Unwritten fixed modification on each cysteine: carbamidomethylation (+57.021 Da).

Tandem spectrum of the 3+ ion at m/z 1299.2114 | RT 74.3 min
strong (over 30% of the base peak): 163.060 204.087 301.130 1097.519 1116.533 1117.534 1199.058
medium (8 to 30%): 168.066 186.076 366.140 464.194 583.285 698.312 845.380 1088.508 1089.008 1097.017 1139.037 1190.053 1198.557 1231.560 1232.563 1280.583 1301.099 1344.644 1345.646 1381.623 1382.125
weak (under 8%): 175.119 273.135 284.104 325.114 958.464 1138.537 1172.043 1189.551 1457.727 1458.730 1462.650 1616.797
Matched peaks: y1 at 175.119, y5 at 583.285, y6 at 698.312, y7 at 845.380, y8 at 958.464, y10 at 1116.533, y11 at 1231.560, y12 at 1344.644, y13 at 1457.727, b2 at 301.130, b3 at 464.194, a2 at 273.135, HexNAc-2H2O oxonium at 168.066, HexNAc-H2O oxonium at 186.076, HexNAc oxonium at 204.087, HexHexNAc oxonium at 366.140, Y0^2 at 1097.017, Y1^2 at 1198.557, y10+i at 1117.534, y11+i at 1232.563, y12+i at 1345.646, y13+i at 1458.730
Hits:
1. YHYN[Glycan:HexNAc2Hex8]GTLLDGTLFDSSYAR (90%)
Mods: an N-glycan of composition HexNAc2Hex8 on N4
Formula: C163H247N27O82
Calculated monoisotopic mass: 3894.5988 Da
Precursor error: +3.5 ppm
Intensity explained: 56%
Backbone bonds with an ion: 11 of 18
Order not shown by the fragments: Y1-H2, N4-T6, G10-T11, S15-A18

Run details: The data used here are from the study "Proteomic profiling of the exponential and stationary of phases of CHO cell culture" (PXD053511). The sample originates from Cricetulus griseus. Conditions of this sample: strain: CHO-K1GS (non-antibody producing); material: cell pellet; medium: CD FortiCHO with 4 mM L-glutamine; treatment: cycloheximide before harvest; dose: 100 µg/ml for 5 min; time: 96 h (exponential phase). Digestion enzyme: trypsin. Run on Orbitrap Eclipse, fragmented with HCD.